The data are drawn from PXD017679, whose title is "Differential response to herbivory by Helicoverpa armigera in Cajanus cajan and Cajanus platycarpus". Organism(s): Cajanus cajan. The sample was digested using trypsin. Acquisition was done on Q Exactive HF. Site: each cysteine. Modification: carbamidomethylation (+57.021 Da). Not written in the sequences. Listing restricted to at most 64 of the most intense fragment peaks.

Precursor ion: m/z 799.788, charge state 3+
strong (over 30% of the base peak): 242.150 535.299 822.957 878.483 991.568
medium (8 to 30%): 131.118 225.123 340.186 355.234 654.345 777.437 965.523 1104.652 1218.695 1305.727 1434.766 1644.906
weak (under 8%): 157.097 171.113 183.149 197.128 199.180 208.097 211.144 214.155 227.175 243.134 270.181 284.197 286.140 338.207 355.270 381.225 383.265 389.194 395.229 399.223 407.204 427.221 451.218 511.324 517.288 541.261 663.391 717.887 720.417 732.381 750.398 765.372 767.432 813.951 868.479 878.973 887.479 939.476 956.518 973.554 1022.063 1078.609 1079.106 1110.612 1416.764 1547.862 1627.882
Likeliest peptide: IQIIGVEPLESNILTGGKPGPHK
How sure: 0.99
Modified residues: none
Backbone bonds with an ion: 17 of 22
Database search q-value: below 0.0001
From protein: Cysteine synthase (KK1_032004, A0A151RV53)
Protein's organism: Cajanus cajan
Precursor neutral mass: 2396.342 Da
Order not shown by the fragments: I1-Q2, G5-V6, P19-G20, P21-K23
Identified fragments: y3 +PHK 381.225 | y5 +PG 535.299 | y6 +K 663.391 | y7 +G 720.417 | y8 +G 777.437 | y9 +T 878.483 | y10 +L 991.568 | y11 +I 1104.652 | y12 +N 1218.695 | y13 +S 1305.727 | y14 +E 1434.766 | y14++ 717.887 | y15 +L 1547.862 | y16 +P 1644.906 | y16++ 822.957 | y17++ +E 887.479 | y19++ +GV 965.523 | y20++ +I 1022.063 | y21++ +I 1078.609 | b2 +IQ 242.150 | b3 +I 355.234 | y10-H2O 973.554 | y14-H2O 1416.764 | y16-NH3 1627.882 | y16-H2O++ 813.951 | y17-NH3++ 878.973 | y19-H2O++ 956.518 | b2-NH3 225.123 | b3-NH3 338.207 | a2 214.155 | internal-GV 157.097 | internal-IG 171.113 | internal-PL-CO 183.149 | internal-II-CO 199.180 | internal-PL 211.144 | internal-II 227.175 | internal-LE 243.134 | internal-IGV 270.181 | internal-IIG 284.197 | internal-GVE 286.140 | internal-EPL 340.186 | internal-IIGV 383.265 | internal-PGPH 389.194 | internal-IGVE 399.223 | internal-PLES 427.221 | internal-PLESN 541.261 | internal-PLESNI 654.345 | y21++ iso1 1079.106